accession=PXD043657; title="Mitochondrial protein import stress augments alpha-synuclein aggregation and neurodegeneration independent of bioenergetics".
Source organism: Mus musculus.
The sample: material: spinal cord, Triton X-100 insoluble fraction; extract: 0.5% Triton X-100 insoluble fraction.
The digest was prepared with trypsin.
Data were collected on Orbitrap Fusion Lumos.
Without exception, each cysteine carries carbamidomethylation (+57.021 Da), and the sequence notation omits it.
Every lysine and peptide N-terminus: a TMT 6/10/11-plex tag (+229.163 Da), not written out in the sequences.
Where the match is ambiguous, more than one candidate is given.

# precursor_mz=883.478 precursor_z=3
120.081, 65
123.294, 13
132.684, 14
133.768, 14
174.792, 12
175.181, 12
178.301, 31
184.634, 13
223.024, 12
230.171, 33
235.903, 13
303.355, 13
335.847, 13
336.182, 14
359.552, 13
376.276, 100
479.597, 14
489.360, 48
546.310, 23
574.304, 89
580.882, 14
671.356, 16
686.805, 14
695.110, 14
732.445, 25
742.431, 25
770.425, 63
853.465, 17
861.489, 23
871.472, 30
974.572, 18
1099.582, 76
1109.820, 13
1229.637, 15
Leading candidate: SQEPVTLDFLDAELENEIK, probability 99%
Modified residues: only the fixed ones
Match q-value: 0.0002
Residues the ladder does not order: S1-E3, L7-D8, F9-E13, N16-E17
Peaks accounted for: y1+ 376.276, y2+ 489.360, y4+ 732.445, y5+ 861.489, y6+ 974.572, b3+ 574.304, b4+ 671.356, b5+ 770.425, b6+ 871.472, b8+ 1099.582, b6-H2O+ 853.465, a3+ 546.310, a5+ 742.431, Imm-F 120.081, cleaved tag 230.171